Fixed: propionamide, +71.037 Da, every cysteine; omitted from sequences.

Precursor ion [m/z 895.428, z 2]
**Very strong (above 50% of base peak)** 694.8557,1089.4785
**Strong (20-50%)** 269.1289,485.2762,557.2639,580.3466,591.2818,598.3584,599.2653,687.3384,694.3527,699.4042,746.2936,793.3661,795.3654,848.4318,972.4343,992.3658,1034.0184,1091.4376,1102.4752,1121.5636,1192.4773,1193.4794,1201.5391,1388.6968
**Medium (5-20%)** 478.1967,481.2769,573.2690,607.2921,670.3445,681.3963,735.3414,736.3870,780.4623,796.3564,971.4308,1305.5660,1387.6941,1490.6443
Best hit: TVVGQITVDMM(+15.99)YGGM(+15.99)R
Assignment confidence: 90%
Other candidates: TVVGQITVDM(+15.99)MYGGM(+15.99)R - 5%
Explained intensity: 36% | Bond coverage: 8 of 15 | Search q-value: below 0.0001 | Protein: Citrate synthase, mitochondrial (CS, O75390) | Taxon: Homo sapiens | Neutral mass: 1788.841 Da
Fragment annotation (top candidate): y5 at 599.2653; y6 at 746.2936; y8 at 992.3658; y9 at 1091.4376; y10 at 1192.4773; y11 at 1305.5660; y13 at 1490.6443; y14²⁺ at 795.3654; b5 at 485.2762; b6 at 598.3584; b7 at 699.4042; b6-H2O at 580.3466; b7-H2O at 681.3963; b8-H2O at 780.4623; y10 isotope at 1193.4794
Further peaks fit a co-eluting peptide: LADEQLSSVIQDM(+15.99)AVR [z=2] - y5 at 607.2921; b6 at 670.3445; y7 at 848.4318; y10 at 1121.5636

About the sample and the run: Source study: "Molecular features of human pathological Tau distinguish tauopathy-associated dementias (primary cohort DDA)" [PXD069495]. Sample origin: Homo sapiens. Recorded for this sample: material: cerebral cortex; clinical group: chronic traumatic encephalopathy; extract: sarkosyl-insoluble fraction. The digestion used trypsin. Run on timsTOF Pro.